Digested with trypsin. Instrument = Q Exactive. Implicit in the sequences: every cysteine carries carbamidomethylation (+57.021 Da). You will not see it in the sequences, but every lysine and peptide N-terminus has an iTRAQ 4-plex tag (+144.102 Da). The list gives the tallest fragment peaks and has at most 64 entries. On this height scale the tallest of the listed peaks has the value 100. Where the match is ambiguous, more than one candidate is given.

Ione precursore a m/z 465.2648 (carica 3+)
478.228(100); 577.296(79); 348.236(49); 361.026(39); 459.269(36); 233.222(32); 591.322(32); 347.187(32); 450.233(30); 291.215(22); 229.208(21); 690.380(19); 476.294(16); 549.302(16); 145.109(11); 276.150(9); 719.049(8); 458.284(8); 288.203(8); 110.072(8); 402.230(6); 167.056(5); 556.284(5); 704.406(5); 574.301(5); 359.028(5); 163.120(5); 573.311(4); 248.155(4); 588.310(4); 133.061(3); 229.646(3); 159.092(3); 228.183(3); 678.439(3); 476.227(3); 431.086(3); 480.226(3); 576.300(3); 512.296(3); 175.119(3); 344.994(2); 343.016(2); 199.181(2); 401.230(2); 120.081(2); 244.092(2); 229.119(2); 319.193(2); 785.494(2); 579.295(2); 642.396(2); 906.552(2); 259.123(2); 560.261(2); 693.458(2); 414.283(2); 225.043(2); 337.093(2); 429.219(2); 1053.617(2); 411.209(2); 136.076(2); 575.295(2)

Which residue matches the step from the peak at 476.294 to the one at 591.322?
For a gap of 115.028, the match is aspartate (D), with residue mass 115.027.

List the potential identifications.
* MAMVLIDQGK (0.99)

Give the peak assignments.
y1 291.215
y2 348.236
y3 476.294
y4 591.322
y5 704.406
b1 276.150
b2 347.187
b3 478.228
b4 577.296
b5 690.380
y3-18 458.284
y4-18 573.311
y4-17 574.301
a1 248.155
a2 319.193
a3 450.233
a4 549.302
internal-ID 229.119
internal-DQ 244.092
intact tag 145.109

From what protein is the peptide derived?
Protein translocase subunit SecD (secD, A0AAX2TQ52), residues 367 to 376 (shared; other genes: 1).